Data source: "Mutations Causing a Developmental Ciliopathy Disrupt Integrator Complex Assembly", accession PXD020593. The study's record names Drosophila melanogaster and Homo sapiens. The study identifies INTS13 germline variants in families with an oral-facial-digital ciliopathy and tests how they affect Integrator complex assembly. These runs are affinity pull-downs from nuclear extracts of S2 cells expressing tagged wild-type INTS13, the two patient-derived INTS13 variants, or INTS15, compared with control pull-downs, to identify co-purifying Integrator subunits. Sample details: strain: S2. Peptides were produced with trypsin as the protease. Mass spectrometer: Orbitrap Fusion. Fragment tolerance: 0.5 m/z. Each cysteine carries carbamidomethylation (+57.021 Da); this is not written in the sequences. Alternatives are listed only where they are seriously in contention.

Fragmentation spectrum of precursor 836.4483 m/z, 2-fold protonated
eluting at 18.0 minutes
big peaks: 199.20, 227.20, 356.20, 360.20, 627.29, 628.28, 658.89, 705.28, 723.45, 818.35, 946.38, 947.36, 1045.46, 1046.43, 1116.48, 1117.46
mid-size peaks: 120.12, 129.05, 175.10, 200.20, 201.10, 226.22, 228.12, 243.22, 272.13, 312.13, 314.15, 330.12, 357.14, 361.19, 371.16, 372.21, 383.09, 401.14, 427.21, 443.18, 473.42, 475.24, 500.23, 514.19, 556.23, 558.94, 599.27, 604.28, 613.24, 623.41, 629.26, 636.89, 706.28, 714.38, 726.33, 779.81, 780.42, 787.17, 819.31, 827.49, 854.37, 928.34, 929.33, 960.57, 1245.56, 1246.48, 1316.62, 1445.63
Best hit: IIEAEAVQITEDGKR, confident
Modifications: none
Chemical formula: C71H122N20O26
Error: -1.1 ppm
Intensity explained: 78%
Bonds covered: 13 of 14
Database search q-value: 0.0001
Source protein: Activator 1 subunit 5 (RfC3, Q9VKW3)
Organism: Drosophila melanogaster
Neutral mass: 1670.882 Da
Peak assignments:
* 175.10 = y1
* 360.20 = y3
* 475.24 = y4
* 604.28 = y5
* 705.28 = y6
* 818.35 = y7
* 946.38 = y8
* 1045.46 = y9
* 1116.48 = y10
* 558.94 = y10 2+
* 1245.56 = y11
* 623.41 = y11 2+
* 1316.62 = y12
* 658.89 = y12 2+
* 1445.63 = y13
* 723.45 = y13 2+
* 779.81 = y14 2+
* 227.20 = b2
* 356.20 = b3
* 427.21 = b4
* 556.23 = b5
* 627.29 = b6
* 726.33 = b7
* 854.37 = b8
* 928.34 = y8-H2O
* 929.33 = y8-NH3
* 514.19 = y9-H2O 2+
* 714.38 = y13-H2O 2+
* 199.20 = a2
* 599.27 = a6
* 827.49 = parent-H2O 2+
* 357.14 = b3 M+1
* 361.19 = y3 M+1
* 706.28 = y6 M+1
* 819.31 = y7 M+1
* 947.36 = y8 M+1
* 1046.43 = y9 M+1
* 1117.46 = y10 M+1
* 1246.48 = y11 M+1